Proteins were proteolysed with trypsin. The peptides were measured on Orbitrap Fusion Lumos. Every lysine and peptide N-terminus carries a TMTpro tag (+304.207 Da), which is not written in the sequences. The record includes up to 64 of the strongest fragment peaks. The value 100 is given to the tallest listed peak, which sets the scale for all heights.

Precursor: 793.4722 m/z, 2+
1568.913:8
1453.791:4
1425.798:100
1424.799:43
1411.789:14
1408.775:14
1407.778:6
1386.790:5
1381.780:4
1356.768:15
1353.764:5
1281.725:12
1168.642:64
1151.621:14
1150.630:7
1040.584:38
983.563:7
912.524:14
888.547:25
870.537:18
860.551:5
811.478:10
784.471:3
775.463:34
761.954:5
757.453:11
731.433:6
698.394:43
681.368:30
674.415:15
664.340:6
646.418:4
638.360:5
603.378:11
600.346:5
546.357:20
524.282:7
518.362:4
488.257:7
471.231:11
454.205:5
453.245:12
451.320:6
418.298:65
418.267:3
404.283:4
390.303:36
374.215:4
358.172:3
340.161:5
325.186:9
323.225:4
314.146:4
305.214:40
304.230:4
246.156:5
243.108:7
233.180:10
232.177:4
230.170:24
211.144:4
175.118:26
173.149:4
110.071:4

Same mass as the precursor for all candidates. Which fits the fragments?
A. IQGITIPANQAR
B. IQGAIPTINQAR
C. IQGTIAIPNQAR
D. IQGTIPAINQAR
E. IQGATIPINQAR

It is E, IQGATIPINQAR. Matched b and y fragment ions: 10 for A, 12 for B, 12 for C, 10 for D and 16 for E.

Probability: 99%
Interpreted peaks:
175.118 y1
246.156 y2
374.215 y3
488.257 y4
698.394 y6
811.478 y7
912.524 y8
983.563 y9
1040.584 y10
1168.642 y11
418.298 b1
546.357 b2
603.378 b3
674.415 b4
775.463 b5
888.547 b6
471.231 y4-NH3
681.368 y6-NH3
1150.630 y11-H2O
1151.621 y11-NH3
757.453 b5-H2O
870.537 b6-H2O
390.303 a1
518.362 a2
646.418 a4
860.551 a6
784.471 p-H2O²⁺
211.144 int. IP
243.108 int. NQ
314.146 int. NQA
325.186 int. PIN
358.172 int. QGAT
453.245 int. PINQ
524.282 int. PINQA
305.214 tag ion